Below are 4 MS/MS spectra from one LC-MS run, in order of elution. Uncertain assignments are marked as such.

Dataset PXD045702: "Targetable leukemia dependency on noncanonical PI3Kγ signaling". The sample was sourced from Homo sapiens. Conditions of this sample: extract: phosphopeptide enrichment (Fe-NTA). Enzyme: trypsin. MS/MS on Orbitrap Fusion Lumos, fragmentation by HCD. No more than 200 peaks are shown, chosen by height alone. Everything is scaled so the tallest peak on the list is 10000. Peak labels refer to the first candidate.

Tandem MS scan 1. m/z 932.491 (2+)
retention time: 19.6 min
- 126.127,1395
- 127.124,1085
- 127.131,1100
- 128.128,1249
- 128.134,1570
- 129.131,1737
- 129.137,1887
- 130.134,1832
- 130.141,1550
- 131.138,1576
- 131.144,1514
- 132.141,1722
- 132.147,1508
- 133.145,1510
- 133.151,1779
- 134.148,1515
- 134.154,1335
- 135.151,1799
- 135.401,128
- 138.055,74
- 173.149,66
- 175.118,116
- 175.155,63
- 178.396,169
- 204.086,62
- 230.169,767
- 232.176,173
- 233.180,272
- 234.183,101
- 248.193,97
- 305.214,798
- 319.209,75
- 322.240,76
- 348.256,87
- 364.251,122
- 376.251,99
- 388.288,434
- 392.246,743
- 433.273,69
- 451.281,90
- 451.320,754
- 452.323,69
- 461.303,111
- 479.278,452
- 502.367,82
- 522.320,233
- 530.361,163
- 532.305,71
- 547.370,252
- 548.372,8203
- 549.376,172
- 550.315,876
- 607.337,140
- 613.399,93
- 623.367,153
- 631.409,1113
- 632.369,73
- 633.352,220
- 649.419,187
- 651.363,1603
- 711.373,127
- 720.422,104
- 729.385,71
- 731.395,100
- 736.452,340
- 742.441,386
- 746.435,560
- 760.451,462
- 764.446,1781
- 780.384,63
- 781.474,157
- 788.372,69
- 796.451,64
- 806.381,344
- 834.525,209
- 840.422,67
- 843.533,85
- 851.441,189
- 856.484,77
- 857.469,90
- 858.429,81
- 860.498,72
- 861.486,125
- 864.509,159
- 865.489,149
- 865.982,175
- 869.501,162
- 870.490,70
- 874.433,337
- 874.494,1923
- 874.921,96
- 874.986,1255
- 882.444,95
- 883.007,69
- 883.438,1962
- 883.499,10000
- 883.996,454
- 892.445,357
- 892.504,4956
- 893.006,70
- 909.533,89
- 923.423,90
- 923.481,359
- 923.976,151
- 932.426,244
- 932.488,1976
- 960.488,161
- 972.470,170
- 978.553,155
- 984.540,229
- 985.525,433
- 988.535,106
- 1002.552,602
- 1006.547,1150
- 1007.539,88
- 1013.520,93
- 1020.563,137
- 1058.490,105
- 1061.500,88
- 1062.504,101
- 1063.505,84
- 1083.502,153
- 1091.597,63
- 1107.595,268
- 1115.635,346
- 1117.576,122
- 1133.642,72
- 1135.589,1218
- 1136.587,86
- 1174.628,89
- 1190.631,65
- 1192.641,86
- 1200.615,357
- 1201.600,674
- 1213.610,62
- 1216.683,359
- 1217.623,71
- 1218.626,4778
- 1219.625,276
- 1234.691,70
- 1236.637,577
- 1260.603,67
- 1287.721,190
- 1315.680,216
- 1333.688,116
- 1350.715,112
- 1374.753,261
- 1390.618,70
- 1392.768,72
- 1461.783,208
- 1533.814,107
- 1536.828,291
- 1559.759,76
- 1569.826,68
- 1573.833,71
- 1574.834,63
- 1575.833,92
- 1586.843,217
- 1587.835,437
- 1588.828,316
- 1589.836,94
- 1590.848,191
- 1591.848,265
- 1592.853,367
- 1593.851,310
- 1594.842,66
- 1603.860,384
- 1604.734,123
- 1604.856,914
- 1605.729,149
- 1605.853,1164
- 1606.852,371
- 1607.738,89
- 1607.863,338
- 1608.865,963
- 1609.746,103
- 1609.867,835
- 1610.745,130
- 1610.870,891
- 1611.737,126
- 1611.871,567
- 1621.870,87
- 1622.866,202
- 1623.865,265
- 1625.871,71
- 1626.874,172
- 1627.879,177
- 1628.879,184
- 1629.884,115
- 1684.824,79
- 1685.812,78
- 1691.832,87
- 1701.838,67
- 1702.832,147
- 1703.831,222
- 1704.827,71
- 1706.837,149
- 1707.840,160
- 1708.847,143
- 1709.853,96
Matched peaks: parent-H3PO4²⁺ at 883.499, y2 at 548.372, b6 at 892.504, b9-H3PO4 at 1218.626, parent²⁺ at 932.488, b6-H2O at 874.494, tag reporter at 129.137, tag reporter at 130.134, tag reporter at 135.151, b5 at 764.446, tag reporter at 133.151, tag reporter at 129.131, tag reporter at 132.141, b4 at 651.363, tag reporter at 131.138, tag reporter at 128.134, tag reporter at 130.141, tag reporter at 134.148, tag reporter at 131.144, tag reporter at 133.145, tag reporter at 132.147, tag reporter at 126.127, tag reporter at 134.154, tag reporter at 128.128, b8 at 1135.589, b7 at 1006.547, y3-H3PO4 at 631.409, tag reporter at 127.131, tag reporter at 127.124, b3 at 550.315, intact tag at 305.214, y1 at 451.320, b1 at 392.246, y6-H3PO4 at 1002.552, b5-H2O at 746.435, y4-H3PO4 at 760.451, parent-H3PO4²⁺ M+1 at 883.996, b2 at 479.278, y8-H3PO4 at 1216.683, parent-H2O²⁺ at 923.481, y7-H3PO4 at 1115.635, a5 at 736.452, b9-H3PO4 M+1 at 1219.625, a8 at 1107.595, y10-H3PO4 at 1374.753, a3 at 522.320, b4-H2O at 633.352, b10-H3PO4 at 1315.680, y9-H3PO4 at 1287.721, y2 M+1 at 549.376, y5 at 972.470, y2-H2O at 530.361, a6 at 864.509, a7 at 978.553, y6-NH3 at 1083.502, a4 at 623.367, parent-H2O²⁺ M+1 at 923.976, y3-H2O at 711.373, b8-H2O at 1117.576, a1 at 364.251, b7-H2O at 988.535, a2 at 451.281, b8 M+1 at 1136.587, y4 at 858.429, b3-H2O at 532.305, y3 at 729.385, y1 M+1 at 452.323, y4-H2O at 840.422, y7 at 1213.610
Peptide call: (tmtpro)-SSATIQNET(ph)PK(tmtpro) 99%
Formula: C64[13C]14H133N16[15N]4O29P; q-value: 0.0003; Taxon: Homo sapiens

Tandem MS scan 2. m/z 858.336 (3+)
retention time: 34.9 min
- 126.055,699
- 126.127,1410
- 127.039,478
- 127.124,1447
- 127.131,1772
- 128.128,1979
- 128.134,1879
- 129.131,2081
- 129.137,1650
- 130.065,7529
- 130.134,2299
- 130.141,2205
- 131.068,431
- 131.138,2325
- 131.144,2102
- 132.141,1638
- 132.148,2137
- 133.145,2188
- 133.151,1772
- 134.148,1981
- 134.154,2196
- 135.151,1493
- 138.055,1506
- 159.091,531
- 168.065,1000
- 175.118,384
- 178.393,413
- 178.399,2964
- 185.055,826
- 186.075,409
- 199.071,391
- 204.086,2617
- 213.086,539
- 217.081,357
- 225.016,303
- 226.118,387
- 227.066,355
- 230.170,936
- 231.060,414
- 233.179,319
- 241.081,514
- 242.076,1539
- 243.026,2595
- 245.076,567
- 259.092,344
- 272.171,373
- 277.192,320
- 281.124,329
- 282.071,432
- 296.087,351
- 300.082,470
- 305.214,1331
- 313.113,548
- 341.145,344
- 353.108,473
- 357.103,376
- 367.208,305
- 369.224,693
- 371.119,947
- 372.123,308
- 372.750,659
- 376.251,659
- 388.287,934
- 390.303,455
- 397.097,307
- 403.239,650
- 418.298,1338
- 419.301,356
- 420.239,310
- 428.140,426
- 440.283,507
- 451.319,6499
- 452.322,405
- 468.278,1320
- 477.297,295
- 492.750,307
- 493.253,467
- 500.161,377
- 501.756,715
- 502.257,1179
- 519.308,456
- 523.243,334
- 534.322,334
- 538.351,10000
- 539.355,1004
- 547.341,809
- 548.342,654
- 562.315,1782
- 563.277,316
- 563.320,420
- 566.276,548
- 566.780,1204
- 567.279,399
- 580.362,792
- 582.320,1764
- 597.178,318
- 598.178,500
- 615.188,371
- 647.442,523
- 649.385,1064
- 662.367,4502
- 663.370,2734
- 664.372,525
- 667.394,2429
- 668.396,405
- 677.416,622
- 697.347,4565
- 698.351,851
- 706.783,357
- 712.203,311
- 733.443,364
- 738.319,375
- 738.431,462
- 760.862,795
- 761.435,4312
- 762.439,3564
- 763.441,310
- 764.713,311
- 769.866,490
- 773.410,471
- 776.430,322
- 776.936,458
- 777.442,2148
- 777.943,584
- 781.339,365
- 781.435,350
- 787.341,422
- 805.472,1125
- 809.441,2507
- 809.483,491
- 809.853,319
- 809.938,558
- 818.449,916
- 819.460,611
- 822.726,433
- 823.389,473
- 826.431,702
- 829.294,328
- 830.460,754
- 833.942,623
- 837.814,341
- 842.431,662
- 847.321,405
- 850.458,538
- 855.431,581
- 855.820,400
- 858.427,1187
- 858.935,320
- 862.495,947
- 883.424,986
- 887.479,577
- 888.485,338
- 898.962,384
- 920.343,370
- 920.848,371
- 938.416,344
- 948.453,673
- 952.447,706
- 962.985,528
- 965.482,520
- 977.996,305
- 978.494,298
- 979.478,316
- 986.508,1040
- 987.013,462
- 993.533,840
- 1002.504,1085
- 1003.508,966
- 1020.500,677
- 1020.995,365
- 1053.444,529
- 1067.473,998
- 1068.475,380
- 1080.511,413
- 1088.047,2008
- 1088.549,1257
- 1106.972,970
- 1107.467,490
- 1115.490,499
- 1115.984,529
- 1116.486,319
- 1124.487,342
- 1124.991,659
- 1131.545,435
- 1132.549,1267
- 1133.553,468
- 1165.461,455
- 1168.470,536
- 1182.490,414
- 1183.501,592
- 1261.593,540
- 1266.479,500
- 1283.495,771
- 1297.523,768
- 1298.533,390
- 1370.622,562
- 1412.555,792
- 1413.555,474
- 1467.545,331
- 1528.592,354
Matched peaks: y2 at 538.351, y1 at 451.319, b3 at 697.347, y3 at 667.394, tag reporter at 131.138, tag reporter at 130.134, tag reporter at 130.141, tag reporter at 134.154, tag reporter at 133.145, tag reporter at 132.148, tag reporter at 131.144, tag reporter at 129.131, tag reporter at 134.148, tag reporter at 128.128, tag reporter at 128.134, tag reporter at 127.131, tag reporter at 133.151, b2 at 582.320, tag reporter at 129.137, tag reporter at 132.141, tag reporter at 135.151, tag reporter at 127.124, tag reporter at 126.127, intact tag at 305.214, b1 at 468.278, y3-H2O at 649.385, y2 M+1 at 539.355, b6-H3PO4 at 1067.473, b4 at 883.424, b3 M+1 at 698.351, b9-H3PO4 at 1412.555, b8-H3PO4 at 1297.523, b5-H3PO4 at 952.447, b7-H3PO4 M+1 at 1183.501, a4 at 855.431, y5-H3PO4 at 850.458, imm(W) at 159.091, y6-H3PO4 at 965.482, a1 at 440.283, b9-H3PO4 M+1 at 1413.555, b6 at 1165.461, b7-H3PO4 at 1182.490, y7-H3PO4 at 1080.511, y1 M+1 at 452.322, y3 M+1 at 668.396, b8-H3PO4 M+1 at 1298.533, b6-H3PO4 M+1 at 1068.475, y4 at 781.435
Peptide call: (tmtpro)-YNDWS(ph)DDDDDS(ph)NESK(tmtpro) 99%
Formula: C88[13C]14H149N21[15N]4O48P2; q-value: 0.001; Taxon: Homo sapiens

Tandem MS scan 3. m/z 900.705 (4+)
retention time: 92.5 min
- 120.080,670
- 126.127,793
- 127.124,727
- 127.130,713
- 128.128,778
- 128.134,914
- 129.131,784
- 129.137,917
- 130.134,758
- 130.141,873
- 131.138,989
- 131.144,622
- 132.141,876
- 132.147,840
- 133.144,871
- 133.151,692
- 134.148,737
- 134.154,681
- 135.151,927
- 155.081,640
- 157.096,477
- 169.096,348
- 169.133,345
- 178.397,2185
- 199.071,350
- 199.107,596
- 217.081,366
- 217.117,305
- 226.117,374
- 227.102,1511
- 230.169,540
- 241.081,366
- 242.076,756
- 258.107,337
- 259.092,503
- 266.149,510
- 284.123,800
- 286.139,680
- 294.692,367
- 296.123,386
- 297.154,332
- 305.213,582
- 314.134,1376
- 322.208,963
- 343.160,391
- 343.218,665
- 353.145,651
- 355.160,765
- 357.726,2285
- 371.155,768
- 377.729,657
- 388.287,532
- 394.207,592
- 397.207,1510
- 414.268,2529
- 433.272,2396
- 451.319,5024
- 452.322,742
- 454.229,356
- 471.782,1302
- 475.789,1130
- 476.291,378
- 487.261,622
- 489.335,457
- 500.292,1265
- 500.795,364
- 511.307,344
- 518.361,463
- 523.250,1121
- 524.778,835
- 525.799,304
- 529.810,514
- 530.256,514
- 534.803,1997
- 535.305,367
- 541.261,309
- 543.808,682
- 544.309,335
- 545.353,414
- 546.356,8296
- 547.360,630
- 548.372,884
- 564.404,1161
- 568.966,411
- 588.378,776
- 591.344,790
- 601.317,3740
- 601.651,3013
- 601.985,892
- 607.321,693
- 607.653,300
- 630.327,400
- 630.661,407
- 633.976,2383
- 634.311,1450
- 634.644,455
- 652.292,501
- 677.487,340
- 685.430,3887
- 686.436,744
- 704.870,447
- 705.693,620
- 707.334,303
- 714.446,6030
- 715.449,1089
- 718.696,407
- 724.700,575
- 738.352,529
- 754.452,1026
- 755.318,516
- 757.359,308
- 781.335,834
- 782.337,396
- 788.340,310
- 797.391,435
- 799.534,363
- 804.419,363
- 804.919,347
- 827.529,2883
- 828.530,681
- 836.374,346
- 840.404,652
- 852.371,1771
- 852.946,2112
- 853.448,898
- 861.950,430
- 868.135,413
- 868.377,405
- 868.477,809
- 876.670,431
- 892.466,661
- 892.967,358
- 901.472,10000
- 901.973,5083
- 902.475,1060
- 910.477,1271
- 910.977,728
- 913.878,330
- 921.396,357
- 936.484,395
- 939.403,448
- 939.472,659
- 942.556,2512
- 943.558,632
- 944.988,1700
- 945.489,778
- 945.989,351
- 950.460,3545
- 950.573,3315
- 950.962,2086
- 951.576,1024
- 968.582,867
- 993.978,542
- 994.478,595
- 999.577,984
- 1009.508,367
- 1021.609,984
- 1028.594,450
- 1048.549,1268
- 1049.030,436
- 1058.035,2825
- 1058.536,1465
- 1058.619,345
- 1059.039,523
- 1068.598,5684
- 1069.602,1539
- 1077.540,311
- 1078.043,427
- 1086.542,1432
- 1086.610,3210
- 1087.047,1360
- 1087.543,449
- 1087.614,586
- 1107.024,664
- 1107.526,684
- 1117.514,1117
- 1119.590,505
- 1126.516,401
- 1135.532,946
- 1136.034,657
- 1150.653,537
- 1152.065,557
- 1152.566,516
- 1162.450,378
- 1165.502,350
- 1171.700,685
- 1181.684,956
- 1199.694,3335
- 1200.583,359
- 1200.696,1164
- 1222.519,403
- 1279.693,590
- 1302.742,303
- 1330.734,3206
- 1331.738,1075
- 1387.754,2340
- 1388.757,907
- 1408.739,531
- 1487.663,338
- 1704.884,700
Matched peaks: b2 at 546.356, b4 at 714.446, b8-H2O at 1068.598, y1 at 451.319, y3 at 685.430, y14²⁺ at 950.460, b9 at 1199.694, y6-H3PO4 at 950.573, b8 at 1086.610, b10 at 1330.734, b5 at 827.529, y17-H3PO4²⁺ at 1058.035, b6 at 942.556, b1 at 433.272, y14³⁺ at 633.976, b11 at 1387.754, y13-H3PO4²⁺ at 852.946, y14²⁺ M+1 at 950.962, y15-H3PO4²⁺ at 944.988, b8-H2O M+1 at 1069.602, internal-PE at 227.102, internal-PALD at 397.207, y17-H3PO4²⁺ M+1 at 1058.536, y14³⁺ M+1 at 634.311, y18-H3PO4²⁺ at 1086.542, internal-PES at 314.134, y18-H3PO4²⁺ M+1 at 1087.047, y6 at 1048.549, b9 M+1 at 1200.696, y6-H3PO4²⁺ at 475.789, internal-PPAQE at 523.250, b4 M+1 at 715.449, b10 M+1 at 1331.738, y4-H3PO4 at 754.452, y6-H3PO4 M+1 at 951.576, tag reporter at 131.138, b7 at 999.577, y7-H3PO4 at 1021.609, b9-H2O at 1181.684, y18²⁺ at 1135.532, tag reporter at 135.151, tag reporter at 129.137, tag reporter at 128.134, b11 M+1 at 1388.757, y13-H3PO4²⁺ M+1 at 853.448, tag reporter at 132.141, tag reporter at 130.141, tag reporter at 133.144, tag reporter at 132.147, y6²⁺ at 524.778, internal-GPE at 284.123, tag reporter at 126.127, tag reporter at 129.131, tag reporter at 128.128, y15-H3PO4²⁺ M+1 at 945.489, y2 at 588.378, internal-GPES at 371.155, tag reporter at 130.134, y3 M+1 at 686.436, y1 M+1 at 452.322, tag reporter at 134.148, tag reporter at 127.124, tag reporter at 127.130, y13-H3PO4 at 1704.884, tag reporter at 133.151, a9 at 1171.700, y17²⁺ M+1 at 1107.526, tag reporter at 134.154, b5 M+1 at 828.530, internal-LDG at 286.139, y3²⁺ at 343.218, y17²⁺ at 1107.024, y18²⁺ M+1 at 1136.034, y4-H3PO4²⁺ at 377.729, internal-GP at 155.081, b6 M+1 at 943.558, b2 M+1 at 547.360, tag reporter at 131.144, internal-PE-CO at 199.107, y15²⁺ M+1 at 994.478, internal-PPAQ at 394.207, y9-H3PO4 at 1279.693, b8 M+1 at 1087.614, intact tag at 305.213, y19-H3PO4²⁺ at 1152.065, y15²⁺ at 993.978, y8-H3PO4 at 1150.653, y10-H3PO4 at 1408.739, y17³⁺ at 738.352, y17-H3PO4²⁺ M+2 at 1059.039, y19-H3PO4²⁺ M+1 at 1152.566, internal-PPA at 266.149, y7 at 1119.590, internal-EE at 259.092, internal-PPAQEE at 652.292, a2 at 518.361, y14³⁺ M+2 at 634.644, y18-H3PO4²⁺ M+2 at 1087.543, y10-H3PO4²⁺ at 704.870, internal-PES-H2O at 296.123, y6-H3PO4²⁺ M+1 at 476.291, y16-H3PO4²⁺ at 1009.508, y2²⁺ at 294.692, internal-EE-H2O at 241.081, internal-ES at 217.081, a5 at 799.534, y12-H3PO4²⁺ at 804.419, internal-PALDG at 454.229, y15-H3PO4²⁺ M+2 at 945.989, internal-ES-H2O at 199.071, internal-PA at 169.096, y12-H3PO4²⁺ M+1 at 804.919, a8 at 1058.619, y7-H3PO4²⁺ at 511.307, internal-QE at 258.107, internal-PAQ at 297.154, internal-PALDGS at 541.261, y18³⁺ at 757.359, a10 at 1302.742
Peptide call: (tmtpro)-QLPALDGSLMGPESPPAQEEEAPVS(ph)PHK(tmtpro) 99%
Formula: C142[13C]14H250N35[15N]4O53PS; Taxon: Homo sapiens

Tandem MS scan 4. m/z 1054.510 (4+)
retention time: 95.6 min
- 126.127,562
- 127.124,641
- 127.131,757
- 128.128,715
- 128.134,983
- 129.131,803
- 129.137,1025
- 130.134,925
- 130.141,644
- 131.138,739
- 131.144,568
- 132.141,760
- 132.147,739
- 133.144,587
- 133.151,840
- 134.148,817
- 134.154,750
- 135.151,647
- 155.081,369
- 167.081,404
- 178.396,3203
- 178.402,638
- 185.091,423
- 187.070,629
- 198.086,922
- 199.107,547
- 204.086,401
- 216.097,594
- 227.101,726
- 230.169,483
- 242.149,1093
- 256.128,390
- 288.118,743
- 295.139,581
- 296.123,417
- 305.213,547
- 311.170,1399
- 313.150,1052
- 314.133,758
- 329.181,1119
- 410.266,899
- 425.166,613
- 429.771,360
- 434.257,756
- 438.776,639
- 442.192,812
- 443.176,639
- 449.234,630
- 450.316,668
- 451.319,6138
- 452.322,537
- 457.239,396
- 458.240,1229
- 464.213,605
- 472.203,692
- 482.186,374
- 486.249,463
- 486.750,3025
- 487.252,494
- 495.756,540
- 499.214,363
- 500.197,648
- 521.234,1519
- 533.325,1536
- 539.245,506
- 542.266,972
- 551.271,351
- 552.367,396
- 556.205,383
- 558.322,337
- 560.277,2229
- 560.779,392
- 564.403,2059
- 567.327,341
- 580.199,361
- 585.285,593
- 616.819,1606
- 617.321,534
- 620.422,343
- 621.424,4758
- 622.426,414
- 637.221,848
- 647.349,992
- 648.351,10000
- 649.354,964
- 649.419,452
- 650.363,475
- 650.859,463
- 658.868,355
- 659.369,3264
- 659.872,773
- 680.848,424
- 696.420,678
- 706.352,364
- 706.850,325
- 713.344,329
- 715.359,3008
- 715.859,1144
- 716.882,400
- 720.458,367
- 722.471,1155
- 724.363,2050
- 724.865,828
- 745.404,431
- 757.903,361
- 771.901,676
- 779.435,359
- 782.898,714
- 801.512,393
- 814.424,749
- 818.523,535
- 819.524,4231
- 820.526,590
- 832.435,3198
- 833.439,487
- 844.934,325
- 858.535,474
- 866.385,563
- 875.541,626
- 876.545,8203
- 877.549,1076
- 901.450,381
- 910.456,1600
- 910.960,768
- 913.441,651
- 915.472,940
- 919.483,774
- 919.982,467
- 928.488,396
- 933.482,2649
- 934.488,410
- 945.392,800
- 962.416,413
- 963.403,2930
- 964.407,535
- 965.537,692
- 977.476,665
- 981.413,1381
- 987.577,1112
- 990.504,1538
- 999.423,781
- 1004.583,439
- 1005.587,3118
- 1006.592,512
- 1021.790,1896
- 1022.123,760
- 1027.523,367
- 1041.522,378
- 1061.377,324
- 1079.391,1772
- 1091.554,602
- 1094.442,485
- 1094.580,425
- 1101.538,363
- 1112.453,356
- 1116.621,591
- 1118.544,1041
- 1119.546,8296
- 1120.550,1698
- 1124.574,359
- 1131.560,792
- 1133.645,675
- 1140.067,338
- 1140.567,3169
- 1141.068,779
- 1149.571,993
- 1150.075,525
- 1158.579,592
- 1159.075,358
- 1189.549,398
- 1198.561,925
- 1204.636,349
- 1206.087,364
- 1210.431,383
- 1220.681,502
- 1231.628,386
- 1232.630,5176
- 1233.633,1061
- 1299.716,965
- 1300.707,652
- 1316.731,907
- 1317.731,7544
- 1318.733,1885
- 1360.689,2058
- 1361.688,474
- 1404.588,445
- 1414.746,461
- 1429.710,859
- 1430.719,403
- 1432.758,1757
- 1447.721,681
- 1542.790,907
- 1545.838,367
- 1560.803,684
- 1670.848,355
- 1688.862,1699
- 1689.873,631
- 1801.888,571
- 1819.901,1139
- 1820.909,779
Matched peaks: b3 at 648.351, b8 at 1119.546, y6 at 876.545, y10 at 1317.731, y1 at 451.319, b9 at 1232.630, y3 at 621.424, y5 at 819.524, y10²⁺ at 659.369, b5 at 832.435, y7 at 1005.587, b6 at 933.482, y2 at 564.403, b10 at 1360.689, y10 M+1 at 1318.733, y11 at 1432.758, b13 at 1688.862, b8 M+1 at 1120.550, b7 at 990.504, b2 at 533.325, internal-LQS-H2O at 311.170, y4 at 722.471, b14 at 1819.901, internal-LQS at 329.181, y7-H2O at 987.577, internal-LQ at 242.149, y6 M+1 at 877.549, b9 M+1 at 1233.633, internal-PSQ at 313.150, tag reporter at 129.137, y20-H3PO4²⁺ at 1149.571, tag reporter at 128.134, y10-H2O at 1299.716, b3 M+1 at 649.354, b6-H2O at 915.472, tag reporter at 130.134, y20²⁺ at 1198.561, internal-QS-H2O at 198.086, b12-H2O at 1542.790, y5²⁺ at 410.266, b11-H2O at 1429.710, tag reporter at 133.151, tag reporter at 134.148, internal-PSQE at 442.192, tag reporter at 129.131, b14 M+1 at 1820.909, y10²⁺ M+1 at 659.872, tag reporter at 132.141, internal-PES at 314.133, tag reporter at 127.131, b1 at 434.257, tag reporter at 134.154, b5-H2O at 814.424, internal-TGE at 288.118, tag reporter at 131.138, tag reporter at 132.147, internal-PE at 227.101, tag reporter at 128.128, internal-PSTGE at 472.203, b12 at 1560.803, b11 at 1447.721, y8 at 1133.645, y16²⁺ at 977.476, internal-PESEG at 500.197, tag reporter at 135.151, tag reporter at 130.141, tag reporter at 127.124, y6²⁺ at 438.776, internal-PESE at 443.176, b13 M+1 at 1689.873, internal-GE at 187.070, a8 at 1091.554, internal-QS at 216.097, internal-PSTGEL at 585.285, y8-NH3 at 1116.621, y5 M+1 at 820.526, tag reporter at 133.144, internal-PSQ-H2O at 295.139, b14-H2O at 1801.888, tag reporter at 131.144, tag reporter at 126.127, intact tag at 305.213, internal-PT at 199.107, y1 M+1 at 452.322, y20-H3PO4²⁺ M+1 at 1150.075, y7 M+1 at 1006.592, y9 at 1220.681, b5 M+1 at 833.439, b3 M+2 at 650.363, y6-H2O at 858.535, b10 M+1 at 1361.688, y11-H2O at 1414.746, b4 at 745.404, internal-PS at 185.091, internal-PES-H2O at 296.123, y3 M+1 at 622.426, b6 M+1 at 934.488, internal-PS-H2O at 167.081, b11-H2O M+1 at 1430.719, y11²⁺ at 716.882, y20-H2O²⁺ at 1189.549, internal-QSLQ at 457.239, y16-H3PO4²⁺ at 928.488, y5-H2O at 801.512, internal-GPT at 256.128, internal-GP at 155.081, y12 at 1545.838, internal-PSQEG at 499.214, b8-H2O at 1101.538, internal-PS(ph)SLD at 580.199, y6-H2O²⁺ at 429.771, b13-H2O at 1670.848, a9 at 1204.636, y8²⁺ at 567.327, y8-H2O²⁺ at 558.322
Peptide call: (tmtpro)-EVDPSTGELQSLQMPESEGPS(ph)SLDPSQEGPTGLK(tmtpro) 45%; alternatively (tmtpro)-EVDPSTGELQSLQMPESEGPSS(ph)LDPSQEGPTGLK(tmtpro) 40%; alternatively (tmtpro)-EVDPSTGELQSLQMPES(ph)EGPSSLDPSQEGPTGLK(tmtpro) 15%
Taxon: Homo sapiens